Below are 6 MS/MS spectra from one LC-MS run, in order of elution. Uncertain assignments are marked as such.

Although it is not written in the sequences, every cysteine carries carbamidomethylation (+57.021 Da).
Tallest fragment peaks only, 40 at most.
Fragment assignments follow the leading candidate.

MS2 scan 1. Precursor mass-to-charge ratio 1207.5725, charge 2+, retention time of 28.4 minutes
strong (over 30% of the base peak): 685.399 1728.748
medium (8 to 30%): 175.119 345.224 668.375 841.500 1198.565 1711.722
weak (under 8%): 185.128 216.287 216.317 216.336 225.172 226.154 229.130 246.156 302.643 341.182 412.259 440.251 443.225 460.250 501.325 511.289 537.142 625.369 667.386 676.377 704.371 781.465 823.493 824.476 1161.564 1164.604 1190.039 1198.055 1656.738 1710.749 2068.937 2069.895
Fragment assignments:
175.12,y1 +R
246.16,y2 +A
345.22,y3 +V
460.25,y4 +D
685.40,y6 +PK
704.37,b6
1728.75,b14
2068.94,b17 +PKD
229.13,y2-NH3
443.23,y4-NH3
667.39,y6-H2O
668.38,y6-NH3
1710.75,b14-H2O
1711.72,b14-NH3
676.38,a6
1198.57,parent-NH3++
185.13,internal-LA
226.15,internal-PK
341.18,internal-DPK
440.25,internal-PKDV
511.29,internal-PKDVA
537.14,internal-CCTD
Proposed peptide: RLAAYENNFICCTDPKDVAR at M+1
Conf.: strong, 90%
Formula: C102H161N31O33S2

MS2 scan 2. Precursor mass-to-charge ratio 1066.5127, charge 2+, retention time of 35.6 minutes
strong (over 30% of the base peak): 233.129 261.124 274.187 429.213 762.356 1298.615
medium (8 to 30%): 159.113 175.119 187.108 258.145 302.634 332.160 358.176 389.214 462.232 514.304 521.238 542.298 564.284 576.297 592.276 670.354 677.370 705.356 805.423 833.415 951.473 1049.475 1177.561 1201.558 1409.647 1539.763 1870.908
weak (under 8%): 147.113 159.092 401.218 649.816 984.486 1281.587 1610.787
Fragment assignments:
175.12,y1 +R
576.30,y5
762.36,y7 +GE
1201.56,y11
1298.62,y12 +P
649.82,y12++
1539.76,y14 +IQ
1610.79,y15 +A
1870.91,y17 +PY
984.49,y18++ +P
261.12,b2 +YP
358.18,b3 +P
521.24,b4 +Y
592.28,b5 +A
705.36,b6 +I
833.42,b7 +Q
1281.59,y12-NH3
233.13,a2
564.28,a5
677.37,a6
805.42,a7
332.16,internal-PYA
429.21,internal-PPYA
542.30,internal-PPYAI
670.35,internal-PPYAIQ
Proposed peptide: YPPYAIQPPLNDGEGLACR at M+1
Conf.: strong, 90%
Formula: C95H143N25O29S

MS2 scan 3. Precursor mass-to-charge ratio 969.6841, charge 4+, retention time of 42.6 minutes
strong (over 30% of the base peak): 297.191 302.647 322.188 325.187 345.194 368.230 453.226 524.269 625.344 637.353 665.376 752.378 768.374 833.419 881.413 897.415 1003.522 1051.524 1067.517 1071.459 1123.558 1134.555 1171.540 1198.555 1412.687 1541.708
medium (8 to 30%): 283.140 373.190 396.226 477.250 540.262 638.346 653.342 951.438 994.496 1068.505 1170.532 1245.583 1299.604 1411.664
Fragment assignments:
322.19,y2 +FR
453.23,y3 +M
524.27,y4 +A
637.35,y5 +L
752.38,y6 +D
881.41,y7 +E
994.50,y8 +L
1051.52,y9 +G
1198.56,y10 +M[Oxidation]
1541.71,y14
373.19,b4
1134.56,y10-CH4SO
345.19,a4
Proposed peptide: MGAISQTDCNFAGSHVGVSIGEDGASQM[Oxidation]GLEDLAMFR at M+1
Conf.: moderate, 80%

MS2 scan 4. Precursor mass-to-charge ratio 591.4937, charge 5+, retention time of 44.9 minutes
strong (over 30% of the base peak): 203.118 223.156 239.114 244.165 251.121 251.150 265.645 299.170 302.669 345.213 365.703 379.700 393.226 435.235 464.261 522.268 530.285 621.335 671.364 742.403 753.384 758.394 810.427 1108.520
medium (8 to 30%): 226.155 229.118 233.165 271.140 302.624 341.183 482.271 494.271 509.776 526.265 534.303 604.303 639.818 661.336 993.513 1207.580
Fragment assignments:
244.17,y2 +PK
345.21,y3 +T
482.27,y4 +H
229.12,b2 +VE
522.27,b5 +HGV
621.34,b6 +V
758.39,b7 +H
379.70,b7++
509.78,b9++ +LF
639.82,b11++ +ME
226.16,y2-H2O
464.26,y4-H2O
494.27,a5
393.23,internal-HGVV
Proposed peptide: VEHGVVHLFMEYLDNHGFTMIHTPK at M+2
Conf.: strong, 90%
Formula: C135H199N35O36S2

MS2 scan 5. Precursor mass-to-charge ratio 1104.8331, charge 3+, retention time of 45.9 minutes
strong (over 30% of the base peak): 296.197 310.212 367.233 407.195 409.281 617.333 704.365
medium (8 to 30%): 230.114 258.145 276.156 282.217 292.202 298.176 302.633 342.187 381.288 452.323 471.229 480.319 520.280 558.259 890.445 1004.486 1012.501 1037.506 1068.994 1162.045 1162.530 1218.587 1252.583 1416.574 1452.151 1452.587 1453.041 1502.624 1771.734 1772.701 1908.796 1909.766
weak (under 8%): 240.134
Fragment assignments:
276.16,y2 +EK
407.20,y3 +M
520.28,y4 +L
617.33,y5 +P
704.37,y6 +S
890.45,y7 +W
1037.51,y8 +F
1771.73,y14
1908.80,y15 +H
310.21,b3 +LPV
409.28,b4 +V
480.32,b5 +A
258.15,y2-H2O
292.20,b3-H2O
282.22,a3
381.29,a4
452.32,a5
230.11,internal-AGT
296.20,internal-PVV
298.18,internal-SPL
342.19,internal-PLM
367.23,internal-PVVA
471.23,internal-PLME
Proposed peptide: LPVVAGTNEMIFMHSDECNEFWSPLMEK at M+1
Conf.: moderate, 80%
Also possible: LPVVAGTN[Deamidated]EMIFMHSDECNEFWSPLMEK [very weak, 5%]

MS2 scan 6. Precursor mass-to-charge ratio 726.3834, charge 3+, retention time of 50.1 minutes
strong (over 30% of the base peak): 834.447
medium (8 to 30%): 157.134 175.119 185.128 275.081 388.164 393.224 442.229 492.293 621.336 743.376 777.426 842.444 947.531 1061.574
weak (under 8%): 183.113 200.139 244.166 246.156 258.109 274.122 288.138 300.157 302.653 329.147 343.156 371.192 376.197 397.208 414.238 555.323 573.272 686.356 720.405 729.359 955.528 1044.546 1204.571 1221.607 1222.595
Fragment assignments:
175.12,y1 +R
246.16,y2 +A
393.22,y3 +F
492.29,y4 +V
621.34,y5 +E
720.41,y6 +V
777.43,y7 +G
834.45,y8 +G
947.53,y9 +L
1061.57,y10 +N
1221.61,y11 +C
185.13,b2 +IA
442.23,b5 +AGE
686.36,b7 +LM
743.38,b8 +G
842.44,b9 +V
955.53,b10 +L
376.20,y3-NH3
1044.55,y10-NH3
1204.57,y11-NH3
157.13,a2
414.24,a5
258.11,internal-AGE
274.12,internal-LC
275.08,internal-CN
288.14,internal-MGV
300.16,internal-GEL
329.15,internal-AAGE
371.19,internal-AGEL
388.16,internal-LCN
Proposed peptide: IAAGELMGVLCNLGGVEVFAR at M+1
Conf.: very strong, 99%
Formula: C95H158N26O28S2

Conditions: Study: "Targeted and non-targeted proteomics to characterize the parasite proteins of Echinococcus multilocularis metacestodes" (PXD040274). Sample: Echinococcus multilocularis. Recorded for this sample: material: metacestode vesicle tissue; method: nanoLC C18, Q Exactive, data-dependent label-free. The digesting enzyme was trypsin. Fragmentation | HCD.